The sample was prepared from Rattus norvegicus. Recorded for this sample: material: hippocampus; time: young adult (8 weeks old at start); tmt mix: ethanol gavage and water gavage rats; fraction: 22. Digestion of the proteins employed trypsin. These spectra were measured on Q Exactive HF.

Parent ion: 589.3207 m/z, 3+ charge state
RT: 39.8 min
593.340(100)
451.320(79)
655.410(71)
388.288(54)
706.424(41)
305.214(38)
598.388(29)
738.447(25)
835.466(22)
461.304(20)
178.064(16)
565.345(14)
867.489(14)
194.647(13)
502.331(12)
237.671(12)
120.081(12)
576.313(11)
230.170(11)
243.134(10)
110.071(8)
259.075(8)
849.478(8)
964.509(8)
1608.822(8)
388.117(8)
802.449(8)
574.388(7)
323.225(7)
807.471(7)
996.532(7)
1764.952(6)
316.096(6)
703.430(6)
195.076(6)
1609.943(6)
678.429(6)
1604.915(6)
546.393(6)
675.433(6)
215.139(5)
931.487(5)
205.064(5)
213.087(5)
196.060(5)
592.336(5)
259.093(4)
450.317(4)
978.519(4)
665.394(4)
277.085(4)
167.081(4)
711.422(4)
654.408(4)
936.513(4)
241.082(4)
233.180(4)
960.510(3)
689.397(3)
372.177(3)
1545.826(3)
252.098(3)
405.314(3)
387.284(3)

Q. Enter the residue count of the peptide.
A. 9 residues.

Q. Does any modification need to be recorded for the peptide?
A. Yes (carbamidomethylation on C1, a TMTpro tag on K2, oxidation on M6 and a TMTpro tag on K9).

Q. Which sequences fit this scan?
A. C(cam)K(tmtpro)LEEM(ox)GFK(tmtpro) (secure, 99%)

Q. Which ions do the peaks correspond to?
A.
  451.320 y1
  598.388 y2
  655.410 y3
  802.449 y4
  931.487 y5
  593.340 b2
  706.424 b3
  835.466 b4
  964.509 b5
  738.447 y4-CH4SO
  867.489 y5-CH4SO
  996.532 y6-CH4SO
  576.313 b2-NH3
  689.397 b3-NH3
  565.345 a2
  678.429 a3
  807.471 a4
  936.513 a5
  205.064 internal M(ox)G
  215.139 internal LE-CO
  241.082 internal EE-H2O
  243.134 internal LE
  259.075 internal EM(ox)-H2O
  259.093 internal EE
  277.085 internal EM(ox)
  372.177 internal LEE
  546.393 internal K(tmtpro)L
  675.433 internal K(tmtpro)LE
  120.081 immonium F
  305.214 cleaved tag

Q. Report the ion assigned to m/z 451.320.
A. Ion: y1. m/z: 451.320. Corresponds to the last residue (K), charge 1+.

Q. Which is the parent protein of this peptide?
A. Septin-11 (Septin11, B3GNI6), residues 300 to 308; it is shared, with other genes numbering 1.